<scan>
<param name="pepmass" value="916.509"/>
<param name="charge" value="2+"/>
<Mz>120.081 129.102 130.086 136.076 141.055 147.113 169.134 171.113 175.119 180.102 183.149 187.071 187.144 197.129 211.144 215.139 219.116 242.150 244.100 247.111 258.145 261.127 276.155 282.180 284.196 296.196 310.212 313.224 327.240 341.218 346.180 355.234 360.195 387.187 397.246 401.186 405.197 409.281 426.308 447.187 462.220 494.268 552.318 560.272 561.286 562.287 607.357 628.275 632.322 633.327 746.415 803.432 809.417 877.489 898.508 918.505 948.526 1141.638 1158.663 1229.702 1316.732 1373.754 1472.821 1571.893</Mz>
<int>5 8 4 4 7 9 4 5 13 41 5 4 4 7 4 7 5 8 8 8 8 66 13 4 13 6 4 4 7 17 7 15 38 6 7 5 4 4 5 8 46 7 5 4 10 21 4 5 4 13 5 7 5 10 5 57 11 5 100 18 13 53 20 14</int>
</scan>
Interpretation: IM[Oxidation]VVGSAPLAGNVLTFAR, probability 85%; alternatively IM[Oxidation]VVGSAPLAGNVITFAR, probability 15%
The I/L forms fit the peaks equally well.
Modifications: oxidation on M2; Chemical formula: C82H138N22O23S; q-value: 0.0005
Peak identities, assuming the first: 1158.66 y11; 261.13 b2; 1373.75 y14; 360.20 b3; 1472.82 y15; 1229.70 y12; 1571.89 y16; 175.12 y1; 1316.73 y13; 948.53 y9; 877.49 y8; 247.11 M[Oxidation]V internal; 242.15 LAG internal; 197.13 b2-CH4SO; 346.18 M[Oxidation]VV internal; 494.27 y4; 215.14 LT internal; 296.20 b3-CH4SO; 219.12 M[Oxidation]V-CO internal; 120.08 imm(F); 183.15 PL-CO internal; 552.32 PLAGNV internal; 1141.64 y11-NH3; 282.18 APL internal; 607.36 y5; 187.14 LT-CO internal; 211.14 PL internal

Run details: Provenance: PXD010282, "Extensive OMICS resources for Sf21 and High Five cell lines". Organisms in this study: Spodoptera frugiperda and Trichoplusia ni. Experimental condition: strain: Sf21; material: cells; extract: tryptic peptides, high pH reversed-phase prefractionated; method: MaxQuant Andromeda peak list, HCD FTMS. Proteins were digested with trypsin. Processing: isotope clusters collapsed and converted to charge 1; other peaks left as measured.